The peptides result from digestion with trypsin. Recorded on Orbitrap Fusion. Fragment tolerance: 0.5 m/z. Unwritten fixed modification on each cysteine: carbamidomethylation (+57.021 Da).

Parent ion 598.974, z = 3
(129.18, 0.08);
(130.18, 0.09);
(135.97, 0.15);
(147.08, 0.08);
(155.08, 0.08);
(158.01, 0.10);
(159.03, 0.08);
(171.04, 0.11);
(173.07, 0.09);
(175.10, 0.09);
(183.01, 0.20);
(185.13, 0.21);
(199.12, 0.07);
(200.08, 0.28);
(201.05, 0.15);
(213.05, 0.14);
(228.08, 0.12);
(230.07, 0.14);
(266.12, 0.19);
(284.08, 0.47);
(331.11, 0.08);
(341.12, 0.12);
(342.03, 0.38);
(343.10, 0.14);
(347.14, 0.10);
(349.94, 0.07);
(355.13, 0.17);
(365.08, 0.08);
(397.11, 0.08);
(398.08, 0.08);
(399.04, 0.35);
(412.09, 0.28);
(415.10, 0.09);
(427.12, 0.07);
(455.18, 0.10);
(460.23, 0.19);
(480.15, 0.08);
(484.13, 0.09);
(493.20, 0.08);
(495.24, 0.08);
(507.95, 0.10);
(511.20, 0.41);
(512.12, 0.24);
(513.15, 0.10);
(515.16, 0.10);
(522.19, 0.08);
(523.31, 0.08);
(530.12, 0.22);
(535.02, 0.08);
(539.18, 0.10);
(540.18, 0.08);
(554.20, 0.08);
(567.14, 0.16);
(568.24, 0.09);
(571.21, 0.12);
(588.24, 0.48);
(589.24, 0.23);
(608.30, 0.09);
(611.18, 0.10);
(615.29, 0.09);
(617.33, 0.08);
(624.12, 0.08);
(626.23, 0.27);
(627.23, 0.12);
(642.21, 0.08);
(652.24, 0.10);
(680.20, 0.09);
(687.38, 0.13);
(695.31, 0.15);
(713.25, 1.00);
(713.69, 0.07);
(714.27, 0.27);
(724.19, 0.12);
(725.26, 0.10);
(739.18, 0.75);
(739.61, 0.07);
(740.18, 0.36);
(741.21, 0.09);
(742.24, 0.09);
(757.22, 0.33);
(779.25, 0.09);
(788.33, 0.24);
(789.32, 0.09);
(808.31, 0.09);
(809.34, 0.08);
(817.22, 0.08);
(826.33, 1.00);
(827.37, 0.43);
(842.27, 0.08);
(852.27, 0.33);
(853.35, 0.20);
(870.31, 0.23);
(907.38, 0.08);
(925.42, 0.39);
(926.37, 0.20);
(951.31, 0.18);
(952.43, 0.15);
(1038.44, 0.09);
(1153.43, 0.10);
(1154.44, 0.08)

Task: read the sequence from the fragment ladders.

A precursor at m/z 598.974 with charge 3+ means a neutral mass of 1793.900 Da.

With water plus a proton (19.018) as the starting point, the y ladder from the C-terminus reads:
y1 147.08: +128.06 = K/Q
y2 284.08: +137.00 = H
y3 355.13: +71.05 = A
y4 412.09: +56.96 = G
y5 511.20: +99.11 = V
y6 626.23: +115.03 = D
y7 713.25: +87.02 = S
y8 826.33: +113.08 = L/I
y9 925.42: +99.09 = V
y10 1038.44: +113.02 = L/I
From the final y ion to the full peptide (MH+): 756.47 = residues not identified by this step

The b series is read from the N-terminus and starts from a proton (1.007):
b2 228.08: +227.07 = possibly A + R, or K/Q + V, or L/I + N (order not shown)
b? 642.21: +414.13 = residues not identified by this step
b? 757.22: +115.01 = D
b? 870.31: +113.09 = L/I

These singly charged ions give only part of the sequence: <gap 227.07><gap 414.13>DLVLSDVGAH(K/Q). Read L as L or I.

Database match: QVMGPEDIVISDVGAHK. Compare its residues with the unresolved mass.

- QV: calculated 227.127, observed 227.07
- MGPE: calculated 414.157, observed 414.13
Total: 1793.898 Da calculated, 1793.900 Da from the precursor.

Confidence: near certain
Ions assigned:
y1 147.08
a2 200.08
b2 228.08
y2-18 266.12
y2 284.08
a3 331.11
b3-17 342.03
y3 355.13
b4-17 399.04
y4 412.09
y5-18 493.20
y5 511.20
b6-18 624.12
y6 626.23
y6 iso1 627.23
b6 642.21
y7-18 695.31
y7 713.25
b7-18 739.18
b7 757.22
y8 826.33
y8 iso1 827.37
b8-18 852.27
b8-18 iso1 853.35
b8 870.31
y9-18 907.38
y9 925.42
y9 iso1 926.37
y10 1038.44